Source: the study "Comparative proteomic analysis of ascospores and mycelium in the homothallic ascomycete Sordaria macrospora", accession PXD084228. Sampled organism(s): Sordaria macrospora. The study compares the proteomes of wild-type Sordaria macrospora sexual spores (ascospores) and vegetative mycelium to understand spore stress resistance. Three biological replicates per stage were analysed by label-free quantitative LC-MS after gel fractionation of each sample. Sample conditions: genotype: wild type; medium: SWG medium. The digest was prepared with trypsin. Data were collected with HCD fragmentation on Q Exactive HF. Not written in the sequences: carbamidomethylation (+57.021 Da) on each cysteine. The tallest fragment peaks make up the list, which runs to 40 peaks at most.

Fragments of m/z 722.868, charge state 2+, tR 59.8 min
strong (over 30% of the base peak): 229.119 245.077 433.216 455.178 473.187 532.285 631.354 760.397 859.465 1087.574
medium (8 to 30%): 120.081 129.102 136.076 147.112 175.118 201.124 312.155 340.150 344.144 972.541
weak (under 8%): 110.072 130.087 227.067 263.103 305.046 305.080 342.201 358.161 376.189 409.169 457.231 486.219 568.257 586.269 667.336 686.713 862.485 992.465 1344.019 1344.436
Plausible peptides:
- EDIDIVEVVGGGSR 99%
Calculated mass: 1443.7205 Da
Matched intensity: 81%
Bond coverage: 9 of 13
Protein: Heat shock protein Hsp88 (SMACR_01721, A0A8S8ZYJ1)
Location: 331-344
Organism: Sordaria macrospora
Residues whose order the peaks leave open: E1-D2, G10-S13
Fragment annotation: 175.12 is y1, 433.22 is y5, 532.29 is y6, 631.35 is y7, 760.40 is y8, 859.47 is y9, 972.54 is y10, 1087.57 is y11, 245.08 is b2, 358.16 is b3, 473.19 is b4, 586.27 is b5, 227.07 is b2-H2O, 340.15 is b3-H2O, 455.18 is b4-H2O, 568.26 is b5-H2O, 667.34 is b6-H2O, 201.12 is internal DI-CO, 229.12 is internal DI, 342.20 is internal IDI, 344.14 is internal DID, 457.23 is internal DIDI